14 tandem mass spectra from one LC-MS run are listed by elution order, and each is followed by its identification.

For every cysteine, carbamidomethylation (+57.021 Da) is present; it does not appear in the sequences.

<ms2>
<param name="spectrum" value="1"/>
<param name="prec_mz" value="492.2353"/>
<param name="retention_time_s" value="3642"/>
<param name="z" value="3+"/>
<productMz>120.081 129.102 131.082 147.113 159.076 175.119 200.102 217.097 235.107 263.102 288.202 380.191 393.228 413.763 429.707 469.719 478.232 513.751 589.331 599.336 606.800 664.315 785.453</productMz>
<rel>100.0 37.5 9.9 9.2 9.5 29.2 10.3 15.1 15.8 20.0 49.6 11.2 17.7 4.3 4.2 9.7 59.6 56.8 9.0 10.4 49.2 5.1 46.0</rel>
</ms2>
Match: FDSVAPPEDGERR
Est. probability: 99%
Competing matches: nothing close
Elemental formula: C62H95N19O23
Organism: Pseudomonas putida
Precursor neutral mass: 1473.684 Da
Ions assigned:
- 120.081: Imm-F
- 175.119: y1
- 235.107: a2
- 263.102: b2
- 429.707: y7++
- 469.719: y8-NH3++
- 478.232: y8++
- 513.751: y9++
- 606.800: y11++
- 664.315: y12++

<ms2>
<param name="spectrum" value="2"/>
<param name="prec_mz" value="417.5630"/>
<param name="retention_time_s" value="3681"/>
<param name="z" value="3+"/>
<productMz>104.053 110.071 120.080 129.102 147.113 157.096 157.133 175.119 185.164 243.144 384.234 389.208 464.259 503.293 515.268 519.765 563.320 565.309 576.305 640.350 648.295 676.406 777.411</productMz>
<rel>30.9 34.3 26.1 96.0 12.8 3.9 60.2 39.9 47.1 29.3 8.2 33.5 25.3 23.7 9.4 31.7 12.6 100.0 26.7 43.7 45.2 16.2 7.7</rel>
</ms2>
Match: VLNFHHNTLR
Est. probability: 99%
Competing matches: nothing close
Elemental formula: C56H87N19O14
Organism: Pseudomonas putida
Precursor neutral mass: 1249.667 Da
Ions assigned:
- 110.071: Imm-H
- 120.080: Imm-F
- 175.119: y1
- 185.164: a2
- 243.144: y4-H2O++
- 389.208: y6++
- 503.293: y4
- 519.765: y8++
- 576.305: y9++
- 640.350: y5
- 777.411: y6

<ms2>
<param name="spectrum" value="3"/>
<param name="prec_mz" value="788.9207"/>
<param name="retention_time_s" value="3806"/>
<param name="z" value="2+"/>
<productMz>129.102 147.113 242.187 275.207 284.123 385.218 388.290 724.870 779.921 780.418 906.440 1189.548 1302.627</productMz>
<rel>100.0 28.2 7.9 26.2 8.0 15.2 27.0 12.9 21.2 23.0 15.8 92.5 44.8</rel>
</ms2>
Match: RIDTMTTSPADLKK
Est. probability: 90%
Competing matches: nothing close
Elemental formula: C66H117N19O23S
Organism: Pseudomonas putida
Precursor neutral mass: 1575.827 Da
Ions assigned:
- 129.102: y1-H2O
- 147.113: y1
- 242.187: int LK
- 275.207: y2
- 284.123: int PAD
- 385.218: b3
- 388.290: y3
- 779.921: parent-H2O++
- 780.418: parent-H2O++ M+1
- 906.440: b8
- 1189.548: b11
- 1302.627: b12

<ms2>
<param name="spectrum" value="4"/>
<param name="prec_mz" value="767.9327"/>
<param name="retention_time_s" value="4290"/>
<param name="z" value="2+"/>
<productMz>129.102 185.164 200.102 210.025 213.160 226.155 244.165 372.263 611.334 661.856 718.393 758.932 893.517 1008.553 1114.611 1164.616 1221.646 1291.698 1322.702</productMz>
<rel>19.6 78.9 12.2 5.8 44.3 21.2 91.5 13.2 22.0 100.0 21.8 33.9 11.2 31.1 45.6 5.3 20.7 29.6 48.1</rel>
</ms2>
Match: VLTGGVDAHALEKPK
Est. probability: 99%
Competing matches: nothing close
Elemental formula: C68H115N19O21
Organism: Pseudomonas putida
Precursor neutral mass: 1533.851 Da
Ions assigned:
- 129.102: y1-H2O
- 185.164: a2
- 213.160: b2
- 226.155: y2-H2O
- 244.165: y2
- 372.263: y3
- 611.334: y12++
- 661.856: y13++
- 718.393: y14++
- 758.932: parent-H2O++
- 893.517: y8
- 1008.553: y9
- 1221.646: y12
- 1291.698: b13
- 1322.702: y13

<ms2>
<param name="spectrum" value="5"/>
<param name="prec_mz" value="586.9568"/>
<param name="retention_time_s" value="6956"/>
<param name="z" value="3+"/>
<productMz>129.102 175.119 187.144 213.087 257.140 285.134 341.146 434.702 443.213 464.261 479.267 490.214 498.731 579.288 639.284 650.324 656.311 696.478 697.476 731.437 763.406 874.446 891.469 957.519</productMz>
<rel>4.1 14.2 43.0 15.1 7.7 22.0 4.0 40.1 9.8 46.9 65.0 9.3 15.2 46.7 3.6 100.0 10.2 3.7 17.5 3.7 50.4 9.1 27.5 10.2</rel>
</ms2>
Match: HFKENPDQLADAFAR
Est. probability: 99%
Competing matches: nothing close
Elemental formula: C78H115N23O24
Organism: Pseudomonas putida
Precursor neutral mass: 1757.849 Da
Ions assigned:
- 175.119: y1
- 213.087: int PD
- 257.140: a2
- 285.134: b2
- 341.146: int ENP
- 434.702: b7++
- 464.261: y4
- 490.214: b8-NH3++
- 498.731: b8++
- 579.288: y5
- 639.284: b5-NH3
- 650.324: y6
- 656.311: b5
- 763.406: y7
- 874.446: y8-NH3
- 891.469: y8

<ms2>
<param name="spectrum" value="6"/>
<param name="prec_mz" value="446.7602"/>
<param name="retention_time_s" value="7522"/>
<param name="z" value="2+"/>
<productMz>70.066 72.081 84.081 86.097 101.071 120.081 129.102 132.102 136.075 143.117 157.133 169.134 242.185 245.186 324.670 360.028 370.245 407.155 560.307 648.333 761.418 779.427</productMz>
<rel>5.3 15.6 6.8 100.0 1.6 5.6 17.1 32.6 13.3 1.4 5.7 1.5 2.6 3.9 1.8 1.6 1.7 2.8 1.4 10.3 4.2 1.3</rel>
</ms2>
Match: LKQYDLL
Est. probability: 99%
Competing matches: nothing close
Elemental formula: C42H69N9O12
Organism: Pseudomonas putida
Precursor neutral mass: 891.506 Da
Ions assigned:
- 84.081: Imm-K-NH3
- 86.097: Imm-L/I
- 101.071: Imm-Q
- 132.102: y1
- 136.075: Imm-Y
- 242.185: b2
- 245.186: y2
- 324.670: b5++
- 370.245: b3
- 407.155: int QYD
- 648.333: b5
- 761.418: b6
- 779.427: y6

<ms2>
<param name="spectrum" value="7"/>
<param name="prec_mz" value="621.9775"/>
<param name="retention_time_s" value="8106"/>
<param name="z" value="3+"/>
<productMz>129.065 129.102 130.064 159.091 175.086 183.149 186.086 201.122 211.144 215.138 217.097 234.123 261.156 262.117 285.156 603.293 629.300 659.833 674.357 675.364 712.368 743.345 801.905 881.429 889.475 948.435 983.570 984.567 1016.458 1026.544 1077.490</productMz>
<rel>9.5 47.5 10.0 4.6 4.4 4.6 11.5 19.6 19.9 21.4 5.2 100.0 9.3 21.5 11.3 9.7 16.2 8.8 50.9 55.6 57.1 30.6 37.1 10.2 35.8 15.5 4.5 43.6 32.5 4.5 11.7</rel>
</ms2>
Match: NFGQVLKEGPAEDFANK
Est. probability: 90%
Competing matches: nothing close
Elemental formula: C83H126N22O27
Organism: Pseudomonas putida
Precursor neutral mass: 1862.911 Da
Ions assigned:
- 129.102: y1-H2O
- 234.123: a2
- 261.156: y2
- 262.117: b2
- 285.156: int GQV
- 603.293: y11++
- 659.833: y12++
- 801.905: y15++
- 948.435: y9
- 1077.490: y10

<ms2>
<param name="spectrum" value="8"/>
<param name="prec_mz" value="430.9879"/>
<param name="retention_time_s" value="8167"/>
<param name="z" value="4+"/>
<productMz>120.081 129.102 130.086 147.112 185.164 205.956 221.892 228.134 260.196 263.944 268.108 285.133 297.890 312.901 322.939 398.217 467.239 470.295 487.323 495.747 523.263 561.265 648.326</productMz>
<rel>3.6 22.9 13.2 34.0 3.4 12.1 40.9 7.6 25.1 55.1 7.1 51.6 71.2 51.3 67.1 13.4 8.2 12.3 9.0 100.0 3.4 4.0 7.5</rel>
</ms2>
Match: FHLAQQHAGMLNILK
Est. probability: 99%
Competing matches: nothing close
Elemental formula: C78H125N23O19S
Organism: Pseudomonas putida
Precursor neutral mass: 1719.922 Da
Ions assigned:
- 120.081: Imm-F
- 129.102: y1-H2O
- 130.086: y1-NH3
- 147.112: y1
- 228.134: int LN
- 260.196: y2
- 285.133: b2
- 398.217: b3
- 467.239: b8++
- 470.295: y4-NH3
- 487.323: y4
- 495.747: b9++
- 561.265: b10++

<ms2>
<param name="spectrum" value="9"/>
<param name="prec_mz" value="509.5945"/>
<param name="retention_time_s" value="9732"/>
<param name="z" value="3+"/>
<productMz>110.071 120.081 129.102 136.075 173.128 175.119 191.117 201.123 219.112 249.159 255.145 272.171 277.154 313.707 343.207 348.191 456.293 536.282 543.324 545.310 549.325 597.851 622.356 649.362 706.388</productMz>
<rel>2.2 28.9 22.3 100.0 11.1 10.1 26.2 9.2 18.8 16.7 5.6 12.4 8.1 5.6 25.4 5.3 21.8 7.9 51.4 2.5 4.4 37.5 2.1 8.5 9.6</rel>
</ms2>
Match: LYAMGVDAYSLAPR
Est. probability: 99%
Competing matches: nothing close
Elemental formula: C69H107N17O20S
Organism: Pseudomonas putida
Precursor neutral mass: 1525.762 Da
Ions assigned:
- 136.075: Imm-Y
- 173.128: int SL-CO
- 175.119: y1
- 201.123: int SL
- 249.159: a2
- 255.145: y2-NH3
- 272.171: y2
- 277.154: b2
- 343.207: y3
- 348.191: b3
- 456.293: y4
- 543.324: y5
- 706.388: y6

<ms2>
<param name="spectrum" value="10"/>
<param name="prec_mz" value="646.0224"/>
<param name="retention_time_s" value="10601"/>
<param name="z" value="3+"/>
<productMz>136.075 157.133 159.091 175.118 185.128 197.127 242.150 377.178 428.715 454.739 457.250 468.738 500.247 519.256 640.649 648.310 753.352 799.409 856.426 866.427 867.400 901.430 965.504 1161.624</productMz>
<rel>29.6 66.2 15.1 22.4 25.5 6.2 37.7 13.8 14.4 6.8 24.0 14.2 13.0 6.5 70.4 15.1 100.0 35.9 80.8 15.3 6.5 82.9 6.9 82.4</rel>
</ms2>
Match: ALGAYSVLPVVLPDGEAHK
Est. probability: 90%
Competing matches: nothing close
Elemental formula: C89H142N22O26
Organism: Pseudomonas putida
Precursor neutral mass: 1935.045 Da
Ions assigned:
- 136.075: Imm-Y
- 157.133: a2
- 185.128: b2
- 197.127: int PV
- 242.150: b3
- 377.178: y7++
- 753.352: y7
- 866.427: y8
- 965.504: y9
- 1161.624: y11

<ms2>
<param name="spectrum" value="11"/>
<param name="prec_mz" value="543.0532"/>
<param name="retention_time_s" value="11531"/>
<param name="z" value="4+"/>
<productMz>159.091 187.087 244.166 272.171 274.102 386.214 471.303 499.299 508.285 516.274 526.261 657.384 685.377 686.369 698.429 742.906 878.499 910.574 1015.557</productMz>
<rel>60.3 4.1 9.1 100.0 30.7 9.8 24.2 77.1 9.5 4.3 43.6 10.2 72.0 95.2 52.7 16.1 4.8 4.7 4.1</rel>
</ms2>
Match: RATGLWLGEAVHFVEKVEK
Est. probability: 90%
Competing matches: nothing close
Elemental formula: C100H157N27O27
Organism: Pseudomonas putida
Precursor neutral mass: 2168.184 Da
Ions assigned:
- 159.091: Imm-W
- 386.214: b4
- 471.303: a5
- 499.299: b5
- 508.285: y8++
- 657.384: a6
- 685.377: b6
- 686.369: y12++
- 742.906: y13++
- 878.499: y7
- 1015.557: y8

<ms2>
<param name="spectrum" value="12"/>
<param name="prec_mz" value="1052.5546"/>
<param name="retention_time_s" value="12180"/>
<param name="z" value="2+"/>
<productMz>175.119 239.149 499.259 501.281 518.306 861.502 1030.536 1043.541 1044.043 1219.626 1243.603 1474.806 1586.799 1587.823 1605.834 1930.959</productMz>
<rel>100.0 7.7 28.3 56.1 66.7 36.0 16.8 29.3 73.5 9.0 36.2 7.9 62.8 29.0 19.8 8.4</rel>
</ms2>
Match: VRNEMGLTNVEIMVPFVR
Est. probability: 90%
Competing matches: nothing close
Elemental formula: C92H154N26O26S2
Organism: Pseudomonas putida
Precursor neutral mass: 2103.095 Da
Ions assigned:
- 175.119: y1
- 239.149: b2-NH3
- 499.259: b4
- 501.281: y4-NH3
- 518.306: y4
- 861.502: y7
- 1043.541: parent-H2O++
- 1044.043: parent-NH3++
- 1243.603: b11
- 1474.806: y13
- 1586.799: b14
- 1587.823: y14-H2O
- 1605.834: y14

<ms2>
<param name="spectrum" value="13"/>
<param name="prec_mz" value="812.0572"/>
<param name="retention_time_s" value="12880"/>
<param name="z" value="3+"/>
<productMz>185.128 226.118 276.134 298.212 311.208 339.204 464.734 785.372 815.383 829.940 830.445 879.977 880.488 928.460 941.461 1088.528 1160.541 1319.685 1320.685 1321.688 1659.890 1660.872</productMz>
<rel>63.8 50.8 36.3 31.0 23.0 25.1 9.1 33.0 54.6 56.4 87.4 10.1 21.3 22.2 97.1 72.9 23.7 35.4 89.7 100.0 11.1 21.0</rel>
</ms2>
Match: RMEAAGAQLMTWFGVACELHR
Est. probability: 90%
Competing matches: nothing close
Elemental formula: C105H164N32O29S3
Organism: Pseudomonas putida
Precursor neutral mass: 2433.150 Da
Ions assigned:
- 464.734: b9++
- 785.372: y6
- 815.383: b8
- 928.460: b9
- 941.461: y8
- 1088.528: y9
- 1160.541: b11

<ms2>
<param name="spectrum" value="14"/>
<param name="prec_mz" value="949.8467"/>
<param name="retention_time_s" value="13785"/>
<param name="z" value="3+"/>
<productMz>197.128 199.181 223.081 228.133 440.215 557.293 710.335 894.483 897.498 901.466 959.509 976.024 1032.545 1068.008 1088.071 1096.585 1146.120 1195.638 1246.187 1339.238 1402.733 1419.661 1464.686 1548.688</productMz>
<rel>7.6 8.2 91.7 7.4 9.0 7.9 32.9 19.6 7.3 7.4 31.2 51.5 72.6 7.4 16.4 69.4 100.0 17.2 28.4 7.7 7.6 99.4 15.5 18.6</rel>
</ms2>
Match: VAGETVVQLYLQDVSASMSRPVKELK
Est. probability: 90%
Competing matches: nothing close
Elemental formula: C125H211N33O40S
Organism: Pseudomonas putida
Precursor neutral mass: 2846.518 Da
Ions assigned:
- 197.128: int PV
- 228.133: b3
- 440.215: b5-H2O
- 557.293: b6
- 894.483: y16++
- 897.498: b9
- 976.024: y17++
- 1032.545: y18++
- 1088.071: y19-NH3++
- 1096.585: y19++
- 1146.120: y20++
- 1195.638: y21++
- 1246.187: y22++
- 1339.238: y24++

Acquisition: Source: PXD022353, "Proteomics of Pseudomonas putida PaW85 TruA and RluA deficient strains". The sample comes from Pseudomonas putida KT2440. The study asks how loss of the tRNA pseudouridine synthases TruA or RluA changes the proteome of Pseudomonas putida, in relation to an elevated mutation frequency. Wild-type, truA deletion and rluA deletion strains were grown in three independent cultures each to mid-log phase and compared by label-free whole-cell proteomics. Conditions of this sample: strain: PaW85 (KT2440 isogenic); material: whole cells; genotype: wild type; medium: M9 glucose + casamino acids; time: mid-log phase. The enzyme used for digestion was trypsin. The measurements were made on LTQ Orbitrap XL.